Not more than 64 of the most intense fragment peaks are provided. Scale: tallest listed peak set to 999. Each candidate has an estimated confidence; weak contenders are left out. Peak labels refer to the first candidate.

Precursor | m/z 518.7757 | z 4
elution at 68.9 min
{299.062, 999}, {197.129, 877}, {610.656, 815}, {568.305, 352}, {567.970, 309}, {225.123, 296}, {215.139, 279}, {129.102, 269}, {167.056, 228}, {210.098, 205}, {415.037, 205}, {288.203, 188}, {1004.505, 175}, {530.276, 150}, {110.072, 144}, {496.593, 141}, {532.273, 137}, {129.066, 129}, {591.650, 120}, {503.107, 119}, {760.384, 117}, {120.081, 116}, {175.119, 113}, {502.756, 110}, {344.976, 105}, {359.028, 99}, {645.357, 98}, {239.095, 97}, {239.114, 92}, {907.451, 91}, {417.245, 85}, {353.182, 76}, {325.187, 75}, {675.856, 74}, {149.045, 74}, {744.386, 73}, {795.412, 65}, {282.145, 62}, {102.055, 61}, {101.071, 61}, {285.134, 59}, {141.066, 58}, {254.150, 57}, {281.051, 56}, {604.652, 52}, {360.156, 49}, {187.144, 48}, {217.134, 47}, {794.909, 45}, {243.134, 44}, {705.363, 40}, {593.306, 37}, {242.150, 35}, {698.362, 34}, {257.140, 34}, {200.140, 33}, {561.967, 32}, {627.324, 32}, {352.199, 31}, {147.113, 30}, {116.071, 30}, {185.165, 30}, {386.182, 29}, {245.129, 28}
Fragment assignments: 175.119: y1 +R | 288.203: y2 +I | 417.245: y3 +E | 532.273: y4 +D | 645.357: y5 +I | 760.384: y6 +D | 907.451: y7 +F | 1004.505: y8 +P | 502.756: y8++ | 675.856: y11++ +FAK | 744.386: y12++ +H | 496.593: y12+++ | 794.909: y13++ +T | 530.276: y13+++ | 567.970: y14+++ +L | 591.650: y15+++ +A | 610.656: y16+++ +G | 243.134: b2 +EL | 225.123: b2-H2O | 282.145: b3-H2O | 353.182: b4-H2O | 705.363: b13-H2O++ | 102.055: a1 | 215.139: a2 | 101.071: internal GA-CO | 129.066: internal GA | 200.140: internal AK | 217.134: internal PF-CO | 239.114: internal TH | 242.150: internal LGA | 245.129: internal PF | 257.140: internal HF-CO | 285.134: internal HF | 352.199: internal LTH | 360.156: internal PFD | 386.182: internal THF | 110.072: imm H | 120.081: imm F | 568.305: y14+++ M+1 | 795.412: y13++ M+1
Rank 1: ELGALTHFAKPFDIDEIR
P(correct): 0.99
Elemental formula: C95H146N24O28
Precursor error: -0.1 ppm
Share of listed intensity explained: 57%
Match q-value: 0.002
Protein's organism: Bacillus subtilis
Stretches of unproven order: E1-L2, F8-K10

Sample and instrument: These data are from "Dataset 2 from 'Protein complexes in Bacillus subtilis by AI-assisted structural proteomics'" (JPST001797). The material is from Bacillus subtilis subsp. subtilis str. 168. The sample: strain: 168; material: cell debris (insoluble fraction); treatment: in-cell crosslinking with DSSO; fraction: SCX 10. Digestion was done with trypsin. Measurements were performed with Q Exactive HF as the instrument.